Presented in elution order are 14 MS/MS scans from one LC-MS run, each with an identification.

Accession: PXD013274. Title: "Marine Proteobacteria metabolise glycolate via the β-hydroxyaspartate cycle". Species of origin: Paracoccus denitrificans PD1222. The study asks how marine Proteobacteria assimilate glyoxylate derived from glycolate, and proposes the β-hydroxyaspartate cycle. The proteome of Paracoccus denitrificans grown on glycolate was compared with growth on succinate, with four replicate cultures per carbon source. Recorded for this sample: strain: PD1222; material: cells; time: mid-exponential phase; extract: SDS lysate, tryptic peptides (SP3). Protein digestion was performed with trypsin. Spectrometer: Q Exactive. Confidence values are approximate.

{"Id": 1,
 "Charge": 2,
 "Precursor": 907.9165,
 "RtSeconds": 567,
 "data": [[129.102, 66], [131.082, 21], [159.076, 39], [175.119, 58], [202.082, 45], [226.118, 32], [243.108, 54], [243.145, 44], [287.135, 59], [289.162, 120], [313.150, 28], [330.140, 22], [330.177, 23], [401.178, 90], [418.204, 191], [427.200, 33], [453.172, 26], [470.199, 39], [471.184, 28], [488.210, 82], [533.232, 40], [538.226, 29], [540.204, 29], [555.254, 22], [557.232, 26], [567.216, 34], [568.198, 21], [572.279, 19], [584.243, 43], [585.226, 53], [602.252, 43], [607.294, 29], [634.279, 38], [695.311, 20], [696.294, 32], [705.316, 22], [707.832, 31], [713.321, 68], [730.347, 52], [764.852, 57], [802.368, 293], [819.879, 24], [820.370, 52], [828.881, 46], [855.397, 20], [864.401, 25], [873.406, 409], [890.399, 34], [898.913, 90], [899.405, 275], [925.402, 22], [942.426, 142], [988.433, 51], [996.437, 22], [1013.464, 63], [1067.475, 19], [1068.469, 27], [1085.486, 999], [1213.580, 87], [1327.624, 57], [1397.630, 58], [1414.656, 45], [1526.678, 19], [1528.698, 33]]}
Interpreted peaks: 1085.49 (y10) | 873.41 (y8) | 802.37 (y7) | 899.41 (prec-NH3^2) | 418.20 (y3) | 942.43 (b9) | 289.16 (y2) | 898.91 (prec-H2O^2) | 401.18 (b4) | 1213.58 (y11) | 488.21 (b5) | 713.32 (b7-NH3) | 1013.46 (b10) | 287.14 (b3) | 1397.63 (b14) | 175.12 (y1) | 1327.62 (y12) | 764.85 (y14^2) | 243.11 (int QN) | 585.23 (b6-NH3) | 820.37 (y15-NH3^2) | 730.35 (b7) | 988.43 (y9) | 828.88 (y15^2) | 1414.66 (y13) | 202.08 (int NS) | 243.15 (int NK) | 584.24 (b6-H2O) | 602.25 (b6) | 533.23 (y4) | 470.20 (b5-H2O) | 159.08 (b2) | 634.28 (y5) | 1528.70 (y14) | 707.83 (y13^2) | 607.29 (y11^2) | 471.18 (b5-NH3) | 864.40 (y16^2) | 819.88 (y15-H2O^2) | 330.18 (int SNK) | 996.44 (b10-NH3) | 330.14 (int QNS) | 925.40 (b9-NH3) | 705.32 (y6) | 131.08 (a2) | 855.40 (y8-H2O) | 1526.68 (b15) | 1067.48 (y10-H2O)
ID: SAQNSNKPDAPATDENR - firm, 99%

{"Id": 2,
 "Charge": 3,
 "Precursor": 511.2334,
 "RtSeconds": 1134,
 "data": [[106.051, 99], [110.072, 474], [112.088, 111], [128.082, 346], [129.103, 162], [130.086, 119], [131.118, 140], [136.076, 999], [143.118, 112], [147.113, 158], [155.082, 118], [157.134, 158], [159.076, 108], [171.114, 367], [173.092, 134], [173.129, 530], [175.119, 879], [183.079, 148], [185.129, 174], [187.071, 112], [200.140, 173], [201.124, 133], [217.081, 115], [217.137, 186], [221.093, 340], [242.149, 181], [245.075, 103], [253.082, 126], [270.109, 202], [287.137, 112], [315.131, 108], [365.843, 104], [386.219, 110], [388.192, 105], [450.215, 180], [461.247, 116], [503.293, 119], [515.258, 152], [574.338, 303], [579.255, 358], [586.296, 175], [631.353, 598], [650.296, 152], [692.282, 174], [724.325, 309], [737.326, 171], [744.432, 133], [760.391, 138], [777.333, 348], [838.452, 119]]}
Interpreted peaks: 175.12 (y1) | 579.26 (y4) | 724.33 (b8) | 450.22 (y3) | 586.30 (y5-CH4SO) | 737.33 (y6) | 650.30 (y5) | 515.26 (y4-CH4SO) | 112.09 (immonium R-NH3) | 386.22 (y3-CH4SO)
ID: APGQTPGDASAEQM(ox)R - good, 90%

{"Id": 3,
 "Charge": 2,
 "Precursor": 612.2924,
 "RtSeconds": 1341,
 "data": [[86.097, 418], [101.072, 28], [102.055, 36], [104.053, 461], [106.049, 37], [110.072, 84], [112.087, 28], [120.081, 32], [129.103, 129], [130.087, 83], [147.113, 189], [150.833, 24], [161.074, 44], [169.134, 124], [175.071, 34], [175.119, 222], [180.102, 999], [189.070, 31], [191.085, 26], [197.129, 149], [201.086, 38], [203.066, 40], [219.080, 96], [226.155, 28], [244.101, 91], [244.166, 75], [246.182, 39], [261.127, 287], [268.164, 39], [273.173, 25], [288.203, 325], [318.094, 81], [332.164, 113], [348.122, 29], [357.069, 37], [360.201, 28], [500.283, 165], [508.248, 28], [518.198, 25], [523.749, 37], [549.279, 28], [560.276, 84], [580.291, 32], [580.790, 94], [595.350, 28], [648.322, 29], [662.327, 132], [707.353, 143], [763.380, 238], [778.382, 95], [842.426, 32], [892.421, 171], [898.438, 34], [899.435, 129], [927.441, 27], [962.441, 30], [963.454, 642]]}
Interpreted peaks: 963.45 (y9) | 104.05 (immonium M) | 86.10 (immonium L/I) | 261.13 (b2) | 763.38 (y7) | 147.11 (y1) | 892.42 (y8) | 197.13 (b2-CH4SO) | 662.33 (y6) | 129.10 (y1-H2O) | 332.16 (b3) | 219.08 (int M(ox)A) | 130.09 (y1-NH3) | 246.18 (y2) | 268.16 (b3-CH4SO) | 201.09 (int AE) | 102.06 (immonium E) | 580.29 (prec-CH4SO^2) | 348.12 (int M(ox)AE) | 101.07 (immonium Q) | 191.09 (int M(ox)A-CO)
ID: LM(ox)AETGC(cam)QAVK - firm, 99%
Probable co-eluting peptide: SDDEAFAEANR, charge 2, m/z 612.76; its peaks: 175.12 (y1) | 203.07 (b2) | 318.09 (b3) | 360.20 (y3) | 560.28 (y5) | 778.38 (y7)

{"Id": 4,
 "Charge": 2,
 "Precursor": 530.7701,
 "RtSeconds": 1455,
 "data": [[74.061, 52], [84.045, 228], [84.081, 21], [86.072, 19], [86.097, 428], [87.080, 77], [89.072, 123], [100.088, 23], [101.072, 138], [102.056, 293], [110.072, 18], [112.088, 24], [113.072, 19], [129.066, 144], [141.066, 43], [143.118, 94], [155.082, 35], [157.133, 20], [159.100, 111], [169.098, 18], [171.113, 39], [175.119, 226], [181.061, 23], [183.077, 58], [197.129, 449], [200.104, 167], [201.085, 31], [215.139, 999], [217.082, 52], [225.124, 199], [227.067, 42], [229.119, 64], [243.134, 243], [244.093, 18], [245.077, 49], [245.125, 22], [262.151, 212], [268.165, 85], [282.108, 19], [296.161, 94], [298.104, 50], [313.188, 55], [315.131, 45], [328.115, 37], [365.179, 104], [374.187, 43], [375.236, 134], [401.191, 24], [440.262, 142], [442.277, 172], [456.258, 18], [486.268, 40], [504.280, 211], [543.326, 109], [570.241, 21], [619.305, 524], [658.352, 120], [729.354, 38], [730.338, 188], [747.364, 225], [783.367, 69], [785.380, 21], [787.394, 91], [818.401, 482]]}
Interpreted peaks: 215.14 (a2) | 619.31 (y5) | 818.40 (y7) | 86.10 (immonium L/I) | 102.06 (a1) | 243.13 (b2) | 84.05 (immonium E-H2O) | 175.12 (y1) | 747.36 (y6) | 262.15 (y2) | 504.28 (y4) | 225.12 (b2-H2O) | 730.34 (y6-NH3) | 200.10 (int AQ) | 101.07 (immonium Q) | 375.24 (y3) | 365.18 (y6-H2O^2) | 296.16 (b3-H2O) | 313.19 (int LAQ) | 217.08 (int DE-CO) | 245.08 (int DE) | 315.13 (int AQD) | 374.19 (y6^2) | 227.07 (int DE-H2O) | 486.27 (y4-H2O) | 729.35 (y6-H2O) | 112.09 (immonium R-NH3) | 401.19 (y7-NH3^2) | 245.13 (y2-NH3) | 244.09 (int QD)
ID: ELAQDELSR - good, 90%

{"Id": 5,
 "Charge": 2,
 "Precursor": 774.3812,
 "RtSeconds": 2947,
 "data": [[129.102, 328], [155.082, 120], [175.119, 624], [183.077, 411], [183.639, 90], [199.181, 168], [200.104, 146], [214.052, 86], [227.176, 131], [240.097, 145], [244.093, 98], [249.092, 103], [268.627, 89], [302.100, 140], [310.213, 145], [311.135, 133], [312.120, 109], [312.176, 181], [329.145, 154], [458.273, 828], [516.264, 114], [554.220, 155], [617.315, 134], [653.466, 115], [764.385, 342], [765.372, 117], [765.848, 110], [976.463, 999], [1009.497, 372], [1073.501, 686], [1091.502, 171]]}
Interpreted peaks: 976.46 (y9) | 458.27 (y4) | 1073.50 (y10) | 175.12 (y1) | 199.18 (a2) | 310.21 (b3-H2O) | 227.18 (b2) | 765.37 (prec-H2O^2) | 249.09 (int TM(ox))
ID: ILTM(ox)PANAM(ox)DPSVR - good, 90%

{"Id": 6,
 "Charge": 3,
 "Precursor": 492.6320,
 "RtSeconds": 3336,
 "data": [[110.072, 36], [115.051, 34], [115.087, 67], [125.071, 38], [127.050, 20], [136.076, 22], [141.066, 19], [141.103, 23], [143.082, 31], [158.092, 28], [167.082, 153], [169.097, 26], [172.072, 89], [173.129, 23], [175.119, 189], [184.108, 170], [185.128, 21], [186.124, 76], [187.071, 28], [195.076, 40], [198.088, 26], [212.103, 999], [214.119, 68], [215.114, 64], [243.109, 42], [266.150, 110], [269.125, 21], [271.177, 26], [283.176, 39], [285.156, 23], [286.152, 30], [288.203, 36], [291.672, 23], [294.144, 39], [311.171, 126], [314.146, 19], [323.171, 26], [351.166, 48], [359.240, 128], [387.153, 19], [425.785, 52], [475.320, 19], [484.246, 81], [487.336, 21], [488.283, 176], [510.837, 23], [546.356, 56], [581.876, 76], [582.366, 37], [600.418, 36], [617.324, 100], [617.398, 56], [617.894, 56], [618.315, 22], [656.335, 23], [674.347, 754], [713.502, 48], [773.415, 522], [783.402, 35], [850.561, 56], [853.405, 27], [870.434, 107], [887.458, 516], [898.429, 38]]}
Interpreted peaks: 175.12 (y1) | 172.07 (b3) | 581.88 (y11^2) | 215.11 (a4) | 617.89 (y12^2 iso1) | 617.40 (y12^2) | 850.56 (y7) | 546.36 (y10^2) | 425.79 (y7^2) | 713.50 (y6) | 243.11 (b4) | 110.07 (immonium H) | 600.42 (y5) | 115.05 (b2) | 286.15 (a5) | 158.09 (y1-NH3) | 510.84 (y9^2) | 487.34 (y4) | 314.15 (b5) | 475.32 (y8^2)
ID: GGGAAAAAVHLIALKR - good, 90%

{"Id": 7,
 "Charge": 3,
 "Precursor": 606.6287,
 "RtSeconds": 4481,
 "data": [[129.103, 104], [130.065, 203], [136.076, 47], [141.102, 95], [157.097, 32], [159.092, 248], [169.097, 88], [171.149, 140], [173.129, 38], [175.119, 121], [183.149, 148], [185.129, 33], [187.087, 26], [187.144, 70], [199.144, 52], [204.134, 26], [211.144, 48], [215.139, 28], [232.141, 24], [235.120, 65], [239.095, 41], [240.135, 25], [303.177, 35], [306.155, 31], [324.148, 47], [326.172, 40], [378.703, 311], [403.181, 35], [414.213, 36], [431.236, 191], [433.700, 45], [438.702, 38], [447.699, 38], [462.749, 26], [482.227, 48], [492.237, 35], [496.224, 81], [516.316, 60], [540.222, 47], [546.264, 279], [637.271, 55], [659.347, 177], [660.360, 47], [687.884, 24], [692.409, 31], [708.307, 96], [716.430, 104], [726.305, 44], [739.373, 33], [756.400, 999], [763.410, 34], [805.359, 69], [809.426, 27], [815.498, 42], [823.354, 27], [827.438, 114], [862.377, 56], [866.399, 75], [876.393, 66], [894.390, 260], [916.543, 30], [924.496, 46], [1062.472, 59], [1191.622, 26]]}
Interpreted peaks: 756.40 (y7) | 378.70 (y7^2) | 546.26 (y5) | 894.39 (b7) | 159.09 (immonium W) | 431.24 (y4) | 659.35 (y6) | 183.15 (int PL-CO) | 175.12 (y1) | 827.44 (y8) | 708.31 (b6) | 141.10 (a2) | 169.10 (b2) | 496.22 (b8^2) | 866.40 (a7) | 235.12 (int PH) | 1062.47 (b9) | 637.27 (int PHWTD) | 211.14 (int PL) | 540.22 (int HWTD) | 324.15 (int HW) | 924.50 (y9) | 326.17 (int PLD) | 447.70 (b7^2) | 414.21 (y4-NH3) | 492.24 (b4) | 303.18 (y3) | 739.37 (y7-NH3) | 306.16 (b3) | 809.43 (y8-H2O) | 823.35 (int PHWTDW) | 462.75 (y9^2) | 232.14 (y2)
ID: APHWTDWPAPLDQAGR - firm, 99%

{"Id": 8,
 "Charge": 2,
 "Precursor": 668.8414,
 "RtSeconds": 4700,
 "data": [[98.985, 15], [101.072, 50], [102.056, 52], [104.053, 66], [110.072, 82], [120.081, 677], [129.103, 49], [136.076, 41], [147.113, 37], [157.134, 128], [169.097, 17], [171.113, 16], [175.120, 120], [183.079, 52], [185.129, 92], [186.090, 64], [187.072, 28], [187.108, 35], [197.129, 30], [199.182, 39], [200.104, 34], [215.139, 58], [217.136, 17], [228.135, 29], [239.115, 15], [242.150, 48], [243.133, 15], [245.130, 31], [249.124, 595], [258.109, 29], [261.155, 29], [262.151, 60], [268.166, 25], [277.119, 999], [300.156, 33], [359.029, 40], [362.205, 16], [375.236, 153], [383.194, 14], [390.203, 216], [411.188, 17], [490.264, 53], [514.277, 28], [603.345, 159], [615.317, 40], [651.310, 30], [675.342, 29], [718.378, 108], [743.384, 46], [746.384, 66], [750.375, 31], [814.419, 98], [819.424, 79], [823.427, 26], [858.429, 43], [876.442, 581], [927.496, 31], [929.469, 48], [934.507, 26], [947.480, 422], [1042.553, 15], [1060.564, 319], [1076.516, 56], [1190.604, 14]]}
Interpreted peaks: 277.12 (b2) | 120.08 (immonium F) | 249.12 (a2) | 876.44 (y8) | 947.48 (y9) | 1060.56 (y10) | 390.20 (b3) | 603.35 (y5) | 375.24 (y3) | 157.13 (int LA-CO) | 175.12 (y1) | 718.38 (y6) | 185.13 (int LA) | 819.42 (y7) | 262.15 (y2) | 215.14 (int EL-CO) | 490.26 (y4) | 102.06 (immonium E) | 242.15 (int LAG) | 929.47 (y9-H2O) | 858.43 (y8-H2O) | 362.21 (a3) | 1042.55 (y10-H2O) | 243.13 (int EL)
ID: FELAGTDLDISR - firm, 99%
Probable co-eluting peptide: RELFEAMAQIAQTGQGPR, charge 3, m/z 668.34; its peaks: 514.28 (y5) | 615.32 (y6) | 675.34 (b5) | 743.38 (y7) | 746.38 (b6) | 814.42 (y8) | 927.50 (y9) | 1076.52 (b9)

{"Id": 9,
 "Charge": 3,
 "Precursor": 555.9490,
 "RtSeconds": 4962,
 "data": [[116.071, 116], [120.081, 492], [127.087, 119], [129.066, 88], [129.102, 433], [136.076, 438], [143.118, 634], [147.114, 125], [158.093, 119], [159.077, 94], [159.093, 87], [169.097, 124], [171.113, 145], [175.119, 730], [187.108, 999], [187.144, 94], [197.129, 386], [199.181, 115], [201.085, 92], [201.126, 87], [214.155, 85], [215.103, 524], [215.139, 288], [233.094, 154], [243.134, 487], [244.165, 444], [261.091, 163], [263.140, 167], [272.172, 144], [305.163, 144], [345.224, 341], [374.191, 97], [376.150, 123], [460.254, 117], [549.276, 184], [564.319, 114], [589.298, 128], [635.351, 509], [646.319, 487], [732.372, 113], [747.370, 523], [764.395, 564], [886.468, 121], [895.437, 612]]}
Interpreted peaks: 175.12 (y1) | 143.12 (a2) | 747.37 (y7) | 646.32 (y6) | 136.08 (immonium Y) | 345.22 (y3) | 171.11 (b2) | 589.30 (y5) | 158.09 (y1-NH3) | 460.25 (y4) | 374.19 (y7^2)
ID: GLLEYETLTGEDIGR - firm, 99%
Probable co-eluting peptide: DVMEAFLER, charge 2, m/z 555.27; its peaks: 215.10 (b2) | 564.32 (y4) | 635.35 (y5) | 764.40 (y6) | 895.44 (y7)

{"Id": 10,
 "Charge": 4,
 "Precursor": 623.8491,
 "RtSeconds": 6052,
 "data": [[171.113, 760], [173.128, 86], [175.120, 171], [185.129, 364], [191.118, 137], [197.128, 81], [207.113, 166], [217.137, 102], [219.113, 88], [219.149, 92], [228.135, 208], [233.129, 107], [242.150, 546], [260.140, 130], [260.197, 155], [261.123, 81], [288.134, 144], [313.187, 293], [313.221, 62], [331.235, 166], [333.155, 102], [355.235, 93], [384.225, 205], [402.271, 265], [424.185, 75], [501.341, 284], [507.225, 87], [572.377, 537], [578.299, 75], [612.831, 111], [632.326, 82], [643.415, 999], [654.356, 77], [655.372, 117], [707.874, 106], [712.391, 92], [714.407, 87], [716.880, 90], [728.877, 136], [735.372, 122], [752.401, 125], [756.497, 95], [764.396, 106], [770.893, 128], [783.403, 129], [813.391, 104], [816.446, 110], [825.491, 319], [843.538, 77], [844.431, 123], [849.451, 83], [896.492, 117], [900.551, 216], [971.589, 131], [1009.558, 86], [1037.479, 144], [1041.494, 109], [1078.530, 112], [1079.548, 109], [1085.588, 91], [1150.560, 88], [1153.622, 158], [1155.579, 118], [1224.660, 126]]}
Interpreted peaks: 643.42 (y7) | 171.11 (b2) | 242.15 (b3) | 572.38 (y6) | 185.13 (int AL) | 825.49 (b8) | 313.19 (int AAVA) | 501.34 (y5) | 402.27 (y4) | 900.55 (y10) | 228.14 (int LN) | 331.24 (y3) | 260.20 (y2) | 971.59 (y11) | 752.40 (b14-H2O^2) | 233.13 (int PY-CO) | 756.50 (y8) | 355.24 (b4) | 716.88 (b13-H2O^2) | 261.12 (int PY) | 843.54 (y9) | 424.19 (int PYY) | 313.22 (y3-H2O)
ID: AVALNDKIPYYTTAAGSIAAVAAIK - firm, 99%

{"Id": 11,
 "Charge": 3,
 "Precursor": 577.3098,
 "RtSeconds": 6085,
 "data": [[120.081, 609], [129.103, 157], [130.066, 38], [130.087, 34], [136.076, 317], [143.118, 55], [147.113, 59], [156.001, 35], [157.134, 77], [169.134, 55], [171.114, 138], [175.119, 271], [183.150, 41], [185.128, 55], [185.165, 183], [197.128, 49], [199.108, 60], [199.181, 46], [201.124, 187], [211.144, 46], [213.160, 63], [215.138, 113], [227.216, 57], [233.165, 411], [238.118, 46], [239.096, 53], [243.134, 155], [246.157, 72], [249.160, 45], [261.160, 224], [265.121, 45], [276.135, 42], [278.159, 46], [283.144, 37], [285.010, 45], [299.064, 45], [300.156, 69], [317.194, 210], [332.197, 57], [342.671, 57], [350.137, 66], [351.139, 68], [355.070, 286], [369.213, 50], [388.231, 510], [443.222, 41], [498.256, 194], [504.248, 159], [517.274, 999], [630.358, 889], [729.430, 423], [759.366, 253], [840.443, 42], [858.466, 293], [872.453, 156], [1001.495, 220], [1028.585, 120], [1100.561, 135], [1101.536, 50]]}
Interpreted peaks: 517.27 (y5) | 630.36 (y6) | 120.08 (immonium F) | 388.23 (y4) | 729.43 (y7) | 233.17 (a2) | 858.47 (y8) | 175.12 (y1) | 759.37 (b8) | 261.16 (b2) | 1001.50 (b10) | 317.19 (y3) | 498.26 (int PTGLE) | 185.17 (int VI-CO) | 504.25 (b5) | 872.45 (b9) | 243.13 (int LE) | 171.11 (int GL) | 1100.56 (b11) | 1028.59 (y10) | 215.14 (int LE-CO) | 246.16 (y2) | 300.16 (int GLE) | 213.16 (int VI) | 199.11 (int PT) | 332.20 (b3) | 143.12 (int GL-CO) | 369.21 (int PTGL) | 276.14 (int FAG)
ID: LFAGDPTGLEVIEAAAR - firm, 99%

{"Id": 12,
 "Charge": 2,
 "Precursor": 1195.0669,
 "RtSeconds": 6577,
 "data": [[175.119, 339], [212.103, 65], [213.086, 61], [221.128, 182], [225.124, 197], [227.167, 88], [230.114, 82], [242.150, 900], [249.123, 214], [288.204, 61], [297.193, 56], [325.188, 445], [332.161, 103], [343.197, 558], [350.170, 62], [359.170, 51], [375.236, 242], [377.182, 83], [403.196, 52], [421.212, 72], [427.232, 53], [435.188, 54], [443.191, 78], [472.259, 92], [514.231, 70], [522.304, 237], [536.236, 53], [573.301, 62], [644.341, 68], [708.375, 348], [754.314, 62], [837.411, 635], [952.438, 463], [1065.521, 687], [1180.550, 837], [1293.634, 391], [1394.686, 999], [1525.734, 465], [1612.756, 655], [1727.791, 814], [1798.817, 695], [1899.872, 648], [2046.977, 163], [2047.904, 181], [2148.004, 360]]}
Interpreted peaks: 1394.69 (y12) | 242.15 (b2) | 1180.55 (y10) | 1727.79 (y15) | 1798.82 (y16) | 1065.52 (y9) | 1612.76 (y14) | 1899.87 (y17) | 837.41 (y7) | 343.20 (b3) | 1525.73 (y13) | 952.44 (y8) | 325.19 (b3-H2O) | 1293.63 (y11) | 708.38 (y6) | 175.12 (y1) | 375.24 (y3) | 522.30 (y4) | 249.12 (int TF) | 225.12 (b2-NH3) | 221.13 (int TF-CO) | 332.16 (int TFT-H2O) | 472.26 (b4-H2O) | 377.18 (int QTF) | 230.11 (int QT) | 421.21 (int TFTA) | 644.34 (b6-H2O) | 212.10 (int QT-H2O) | 350.17 (int TFT) | 573.30 (b5-H2O) | 288.20 (y2) | 435.19 (int FTAD) | 359.17 (int QTF-H2O)
ID: IQTFTADSMTLDLDEGEFSIR - firm, 99%

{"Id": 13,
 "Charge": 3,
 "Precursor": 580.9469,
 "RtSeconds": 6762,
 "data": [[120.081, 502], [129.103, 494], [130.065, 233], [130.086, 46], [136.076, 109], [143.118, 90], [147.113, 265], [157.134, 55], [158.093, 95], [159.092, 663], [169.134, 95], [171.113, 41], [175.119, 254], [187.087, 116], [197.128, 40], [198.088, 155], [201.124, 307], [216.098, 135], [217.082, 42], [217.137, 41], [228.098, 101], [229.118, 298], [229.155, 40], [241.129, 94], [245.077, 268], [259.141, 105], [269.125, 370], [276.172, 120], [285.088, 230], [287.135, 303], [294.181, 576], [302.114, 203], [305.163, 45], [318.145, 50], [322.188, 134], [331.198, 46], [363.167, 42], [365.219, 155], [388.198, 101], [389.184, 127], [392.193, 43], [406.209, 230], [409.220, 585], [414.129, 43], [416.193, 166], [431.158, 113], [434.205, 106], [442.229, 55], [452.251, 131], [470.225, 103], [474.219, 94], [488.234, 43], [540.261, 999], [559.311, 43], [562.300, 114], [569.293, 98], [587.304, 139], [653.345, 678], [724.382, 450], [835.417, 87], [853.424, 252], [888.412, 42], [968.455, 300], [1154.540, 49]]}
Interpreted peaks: 540.26 (y4) | 653.35 (y5) | 159.09 (immonium W) | 409.22 (y3) | 120.08 (immonium F) | 724.38 (y6) | 201.12 (a2) | 968.46 (y8) | 229.12 (b2) | 245.08 (int DE) | 175.12 (y1) | 853.42 (y7) | 302.11 (int WD) | 587.30 (b6) | 322.19 (y2) | 431.16 (int WDE) | 569.29 (b6-H2O) | 158.09 (y1-NH3) | 474.22 (b5) | 143.12 (int GI-CO) | 835.42 (y7-H2O) | 1154.54 (y9) | 305.16 (y2-NH3) | 559.31 (a6) | 392.19 (y3-NH3) | 888.41 (b8) | 217.08 (int ES) | 171.11 (int GI)
ID: VESTGIWDEALMSFR - firm, 99%

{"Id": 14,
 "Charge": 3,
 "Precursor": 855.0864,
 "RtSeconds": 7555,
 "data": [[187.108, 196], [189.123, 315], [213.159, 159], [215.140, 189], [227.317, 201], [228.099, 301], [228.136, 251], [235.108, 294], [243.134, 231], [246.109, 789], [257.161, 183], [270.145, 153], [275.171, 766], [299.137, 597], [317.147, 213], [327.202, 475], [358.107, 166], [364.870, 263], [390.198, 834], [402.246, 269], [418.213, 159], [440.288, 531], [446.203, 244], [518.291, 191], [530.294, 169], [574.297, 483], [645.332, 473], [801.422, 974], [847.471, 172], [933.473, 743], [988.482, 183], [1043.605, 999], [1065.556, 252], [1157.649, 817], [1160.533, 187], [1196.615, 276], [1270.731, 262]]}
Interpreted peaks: 390.20 (y3) | 246.11 (b3) | 275.17 (y2) | 933.47 (y17^2) | 299.14 (b4-H2O) | 228.10 (b3-H2O) | 1196.62 (y10) | 1065.56 (y9) | 446.20 (b5-H2O) | 317.15 (b4) | 518.29 (y4) | 257.16 (y2-H2O) | 847.47 (y7-H2O) | 270.15 (int PAT)
ID: TGSAFYAPATSAIEMAEAYLKDQK - good, 90%